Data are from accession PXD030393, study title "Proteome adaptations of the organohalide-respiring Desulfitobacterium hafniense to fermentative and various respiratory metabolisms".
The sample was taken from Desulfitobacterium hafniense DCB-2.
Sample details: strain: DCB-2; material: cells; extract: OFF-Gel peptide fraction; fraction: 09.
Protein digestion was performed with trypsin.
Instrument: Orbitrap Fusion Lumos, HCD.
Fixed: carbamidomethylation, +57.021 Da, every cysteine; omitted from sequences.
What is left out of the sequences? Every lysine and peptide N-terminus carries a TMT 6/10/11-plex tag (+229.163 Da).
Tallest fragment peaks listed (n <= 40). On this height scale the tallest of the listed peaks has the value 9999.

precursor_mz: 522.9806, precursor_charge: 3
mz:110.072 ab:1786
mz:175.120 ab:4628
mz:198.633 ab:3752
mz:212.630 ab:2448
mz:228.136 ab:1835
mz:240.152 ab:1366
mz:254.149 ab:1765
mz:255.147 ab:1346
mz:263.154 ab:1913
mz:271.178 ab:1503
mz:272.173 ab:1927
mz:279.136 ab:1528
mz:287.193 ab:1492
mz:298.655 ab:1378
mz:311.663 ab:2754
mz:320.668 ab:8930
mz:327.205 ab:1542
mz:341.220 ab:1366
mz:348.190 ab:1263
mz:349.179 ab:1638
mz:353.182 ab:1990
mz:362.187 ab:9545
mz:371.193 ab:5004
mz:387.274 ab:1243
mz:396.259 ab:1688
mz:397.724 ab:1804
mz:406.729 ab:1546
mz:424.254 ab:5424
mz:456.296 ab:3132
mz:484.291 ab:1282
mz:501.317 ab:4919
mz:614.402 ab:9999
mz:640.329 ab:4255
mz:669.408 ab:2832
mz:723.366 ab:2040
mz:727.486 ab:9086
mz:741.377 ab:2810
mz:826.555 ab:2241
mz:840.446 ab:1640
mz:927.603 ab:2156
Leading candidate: GHTDTVILNVLR
ID confidence: confident, 99%
Modified residues: only the fixed ones; Elemental formula: C66[13C]4H120N19[15N]O20; Calculated monoisotopic mass: 1565.9092 Da; Mass error: +6.8 ppm; Cleavages seen: 10 of 11; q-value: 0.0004; Protein: Transcriptional regulator, PadR-like family (Dhaf_1119, B8FZV5); Position in protein: 12-23; Species: Desulfitobacterium hafniense; Neutral mass: 1565.920 Da; Order not fixed by the main ion series: V10-L11
Explained peaks:
mz:110.072 ab:1786 <H immonium>
mz:175.120 ab:4628 <y1>
mz:198.633 ab:3752 <?>
mz:212.630 ab:2448 <b2++>
mz:228.136 ab:1835 <LN internal>
mz:240.152 ab:1366 <?>
mz:254.149 ab:1765 <b3-H2O++>
mz:255.147 ab:1346 <?>
mz:263.154 ab:1913 <b3++>
mz:271.178 ab:1503 <y2-NH3>
mz:272.173 ab:1927 <?>
mz:279.136 ab:1528 <?>
mz:287.193 ab:1492 <b1>
mz:298.655 ab:1378 <?>
mz:311.663 ab:2754 <b4-H2O++>
mz:320.668 ab:8930 <b4++>
mz:327.205 ab:1542 <LNV internal>
mz:341.220 ab:1366 <ILN internal>
mz:348.190 ab:1263 <?>
mz:349.179 ab:1638 <?>
mz:353.182 ab:1990 <?>
mz:362.187 ab:9545 <b5-H2O++>
mz:371.193 ab:5004 <b5++>
mz:387.274 ab:1243 <y3>
mz:396.259 ab:1688 <a2>
mz:397.724 ab:1804 <?>
mz:406.729 ab:1546 <?>
mz:424.254 ab:5424 <b2>
mz:456.296 ab:3132 <?>
mz:484.291 ab:1282 <y4-NH3>
mz:501.317 ab:4919 <y4>
mz:614.402 ab:9999 <y5>
mz:640.329 ab:4255 <b4>
mz:669.408 ab:2832 <?>
mz:723.366 ab:2040 <b5-H2O>
mz:727.486 ab:9086 <y6>
mz:741.377 ab:2810 <b5>
mz:826.555 ab:2241 <y7>
mz:840.446 ab:1640 <b6>
mz:927.603 ab:2156 <y8>